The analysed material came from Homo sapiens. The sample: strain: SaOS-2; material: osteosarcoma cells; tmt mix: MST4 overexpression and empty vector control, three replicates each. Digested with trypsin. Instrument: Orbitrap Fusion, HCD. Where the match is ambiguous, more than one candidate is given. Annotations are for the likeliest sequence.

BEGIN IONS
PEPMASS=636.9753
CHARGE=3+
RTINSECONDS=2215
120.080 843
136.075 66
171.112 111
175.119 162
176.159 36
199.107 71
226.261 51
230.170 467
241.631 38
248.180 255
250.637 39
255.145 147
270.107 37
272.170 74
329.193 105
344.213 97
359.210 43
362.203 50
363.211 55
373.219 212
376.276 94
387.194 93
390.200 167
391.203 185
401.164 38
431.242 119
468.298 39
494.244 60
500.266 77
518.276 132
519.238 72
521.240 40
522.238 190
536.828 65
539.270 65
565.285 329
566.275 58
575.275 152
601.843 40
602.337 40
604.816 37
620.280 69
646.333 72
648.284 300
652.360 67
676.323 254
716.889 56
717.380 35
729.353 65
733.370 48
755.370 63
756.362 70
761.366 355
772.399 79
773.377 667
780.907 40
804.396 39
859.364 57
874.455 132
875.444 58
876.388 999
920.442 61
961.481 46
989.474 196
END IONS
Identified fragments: 876.388 (b6) | 120.080 (imm F) | 773.377 (y7) | 230.170 (whole tag) | 761.366 (b5) | 676.323 (y6) | 373.219 (y3) | 989.474 (b7) | 175.119 (y1) | 575.275 (y5) | 255.145 (y2-NH3) | 518.276 (b3) | 431.242 (b2) | 171.112 (internal-PT-CO) | 344.213 (b1) | 387.194 (y7²⁺) | 500.266 (b3-H2O) | 272.170 (y2) | 646.333 (b4) | 199.107 (internal-PT) | 755.370 (y7-H2O) | 920.442 (y8) | 566.275 (y10-NH3²⁺) | 859.364 (b6-NH3) | 733.370 (a5) | 961.481 (a7) | 401.164 (internal-PTSD)
Interpretation: [TMT6plex]-NSSQDDLFPTSDTPR (confidence 99%)
Monoisotopic mass: 1907.9064 Da; Precursor mass error: -1.2 ppm; Backbone bonds with an ion: 13 of 14; Protein: RNA polymerase II-associated protein 3 (RPAP3, Q9H6T3); Species: Homo sapiens; Residues the ladder does not order: S11-D12